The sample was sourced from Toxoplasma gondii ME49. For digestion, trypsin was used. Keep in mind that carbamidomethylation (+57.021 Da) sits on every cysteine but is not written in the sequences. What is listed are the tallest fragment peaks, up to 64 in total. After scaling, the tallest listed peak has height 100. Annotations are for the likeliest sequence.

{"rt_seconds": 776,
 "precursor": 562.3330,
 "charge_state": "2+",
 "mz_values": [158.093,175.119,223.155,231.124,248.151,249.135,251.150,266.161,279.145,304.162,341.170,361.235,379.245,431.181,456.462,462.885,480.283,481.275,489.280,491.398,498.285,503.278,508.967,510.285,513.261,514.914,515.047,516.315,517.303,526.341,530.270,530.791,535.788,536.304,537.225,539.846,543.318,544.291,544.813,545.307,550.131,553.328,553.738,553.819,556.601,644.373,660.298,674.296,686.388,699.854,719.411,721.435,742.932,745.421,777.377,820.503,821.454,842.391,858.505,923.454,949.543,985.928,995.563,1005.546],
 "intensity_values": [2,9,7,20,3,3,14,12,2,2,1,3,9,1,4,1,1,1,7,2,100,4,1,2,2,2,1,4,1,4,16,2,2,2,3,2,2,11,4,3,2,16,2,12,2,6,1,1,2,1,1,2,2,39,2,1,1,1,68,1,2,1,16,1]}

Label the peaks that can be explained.
- 158.093: y1-NH3
- 175.119: y1
- 223.155: internal HL-CO
- 248.151: b2-H2O
- 249.135: b2-NH3
- 251.150: internal HL
- 266.161: b2
- 304.162: y2
- 361.235: b3-H2O
- 379.245: b3
- 489.280: y8-H2O++
- 498.285: y8++
- 516.315: y4
- 553.328: precursor-H2O++
- 553.819: precursor-NH3++
- 644.373: y5
- 721.435: b6
- 745.421: y6
- 820.503: b7
- 858.505: y7
- 949.543: b8
- 995.563: y8

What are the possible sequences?
KHLTQLVER
How sure: 0.99
Close rivals: nothing close

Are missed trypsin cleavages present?
The sequence shows 1: after K1.

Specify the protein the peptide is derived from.
Uncharacterized protein (TGME49_305610, S8GG32), residues 140 to 148.